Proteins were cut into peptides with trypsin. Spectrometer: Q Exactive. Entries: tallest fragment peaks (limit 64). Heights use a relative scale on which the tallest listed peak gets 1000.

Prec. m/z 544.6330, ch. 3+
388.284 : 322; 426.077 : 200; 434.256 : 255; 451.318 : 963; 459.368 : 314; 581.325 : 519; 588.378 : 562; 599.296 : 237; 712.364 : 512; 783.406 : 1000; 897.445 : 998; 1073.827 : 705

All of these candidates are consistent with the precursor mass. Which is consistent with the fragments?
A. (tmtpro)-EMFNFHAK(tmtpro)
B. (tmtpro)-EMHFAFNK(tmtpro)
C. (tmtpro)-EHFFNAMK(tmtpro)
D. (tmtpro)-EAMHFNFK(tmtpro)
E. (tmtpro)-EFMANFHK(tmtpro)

Selected: E, (tmtpro)-EFMANFHK(tmtpro). Ion matches (b and y): 3 for A, 2 for B, 2 for C, 2 for D and 7 for E.

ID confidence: 99%
Labelled peaks:
* 434.256 = b1
* 451.318 = y1
* 581.325 = b2
* 588.378 = y2
* 712.364 = b3
* 783.406 = b4
* 897.445 = b5